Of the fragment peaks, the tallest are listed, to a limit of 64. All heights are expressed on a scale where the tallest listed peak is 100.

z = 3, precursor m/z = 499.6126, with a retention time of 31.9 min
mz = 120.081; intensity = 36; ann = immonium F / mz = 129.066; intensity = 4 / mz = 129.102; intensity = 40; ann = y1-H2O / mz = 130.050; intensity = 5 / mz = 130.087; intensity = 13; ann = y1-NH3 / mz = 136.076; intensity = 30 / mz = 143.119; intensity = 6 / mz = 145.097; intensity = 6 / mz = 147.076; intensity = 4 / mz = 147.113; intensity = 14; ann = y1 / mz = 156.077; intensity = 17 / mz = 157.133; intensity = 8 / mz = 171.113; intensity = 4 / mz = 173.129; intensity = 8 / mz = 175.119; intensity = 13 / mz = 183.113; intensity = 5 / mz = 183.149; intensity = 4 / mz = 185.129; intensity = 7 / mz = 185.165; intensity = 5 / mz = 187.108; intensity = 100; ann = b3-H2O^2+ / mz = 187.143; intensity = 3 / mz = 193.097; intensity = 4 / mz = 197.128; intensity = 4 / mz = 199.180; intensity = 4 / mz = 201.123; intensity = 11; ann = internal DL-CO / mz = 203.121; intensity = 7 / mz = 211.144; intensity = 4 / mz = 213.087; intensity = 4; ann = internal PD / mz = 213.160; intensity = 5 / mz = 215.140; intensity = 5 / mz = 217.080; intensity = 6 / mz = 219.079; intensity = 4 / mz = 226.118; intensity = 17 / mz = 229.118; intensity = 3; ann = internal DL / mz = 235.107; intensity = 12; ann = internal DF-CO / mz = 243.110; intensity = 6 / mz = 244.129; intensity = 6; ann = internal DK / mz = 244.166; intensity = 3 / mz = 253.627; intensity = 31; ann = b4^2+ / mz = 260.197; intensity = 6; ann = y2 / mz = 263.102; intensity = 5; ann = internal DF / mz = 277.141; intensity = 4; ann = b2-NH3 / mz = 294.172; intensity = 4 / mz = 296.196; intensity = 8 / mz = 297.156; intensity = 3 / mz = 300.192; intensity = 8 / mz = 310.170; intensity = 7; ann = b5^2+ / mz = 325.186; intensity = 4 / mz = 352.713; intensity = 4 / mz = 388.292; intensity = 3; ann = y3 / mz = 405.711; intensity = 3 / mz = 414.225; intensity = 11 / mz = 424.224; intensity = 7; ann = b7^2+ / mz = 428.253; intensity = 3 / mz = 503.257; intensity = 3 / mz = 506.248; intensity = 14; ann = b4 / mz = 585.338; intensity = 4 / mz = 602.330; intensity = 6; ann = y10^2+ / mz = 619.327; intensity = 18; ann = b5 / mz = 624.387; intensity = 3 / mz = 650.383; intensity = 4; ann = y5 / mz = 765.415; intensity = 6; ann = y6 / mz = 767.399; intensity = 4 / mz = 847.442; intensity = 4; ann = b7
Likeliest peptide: HRPDLIDFDKLK
Assignment confidence: secure
Modifications: none; Mass error: +0.8 ppm; Explained intensity: 58%; Backbone bonds with an ion: 8 of 11; Neutral mass: 1495.816 Da; Stretches of unproven order: H1-R2, P3-D4, F8-D9

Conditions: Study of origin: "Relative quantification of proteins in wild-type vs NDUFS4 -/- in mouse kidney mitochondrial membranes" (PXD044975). This one is from Mus musculus. Experimental condition: material: kidney mitochondrial membranes; genotype: wild type; health: healthy; time: age 4-5 weeks. Enzymatic digestion was performed using trypsin. For these measurements the instrument was Q Exactive HF and fragmentation was done by HCD.